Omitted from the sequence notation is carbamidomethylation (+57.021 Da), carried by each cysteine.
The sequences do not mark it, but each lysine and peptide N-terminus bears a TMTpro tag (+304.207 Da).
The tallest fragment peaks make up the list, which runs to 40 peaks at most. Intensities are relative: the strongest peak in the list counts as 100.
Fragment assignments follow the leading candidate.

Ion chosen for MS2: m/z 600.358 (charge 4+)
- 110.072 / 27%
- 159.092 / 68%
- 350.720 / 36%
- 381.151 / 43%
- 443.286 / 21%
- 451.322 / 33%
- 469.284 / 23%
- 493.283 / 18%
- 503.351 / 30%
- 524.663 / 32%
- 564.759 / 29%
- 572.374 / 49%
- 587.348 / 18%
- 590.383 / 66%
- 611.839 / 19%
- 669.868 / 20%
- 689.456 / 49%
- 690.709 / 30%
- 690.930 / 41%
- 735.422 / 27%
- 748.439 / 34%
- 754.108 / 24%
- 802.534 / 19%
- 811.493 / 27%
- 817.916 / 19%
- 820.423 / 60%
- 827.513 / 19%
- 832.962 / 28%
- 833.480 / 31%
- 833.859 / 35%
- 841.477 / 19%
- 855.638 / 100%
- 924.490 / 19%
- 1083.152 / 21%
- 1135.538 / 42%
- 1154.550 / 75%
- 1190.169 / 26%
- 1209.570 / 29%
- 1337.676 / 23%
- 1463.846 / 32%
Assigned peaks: no assignments
Likeliest peptide: no reliable match
Observed mass: 2397.403 Da

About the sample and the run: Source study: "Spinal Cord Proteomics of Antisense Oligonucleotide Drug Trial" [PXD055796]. Material from Homo sapiens was analysed. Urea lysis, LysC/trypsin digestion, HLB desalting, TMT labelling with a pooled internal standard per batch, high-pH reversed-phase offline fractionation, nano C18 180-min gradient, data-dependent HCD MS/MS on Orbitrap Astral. Experimental condition: run type: fraction series; material: spinal cord tissue; extract: high-pH reversed-phase peptide fraction; fraction: 49. Peptides were produced with trypsin as the protease. Data were collected with HCD fragmentation on Orbitrap Astral.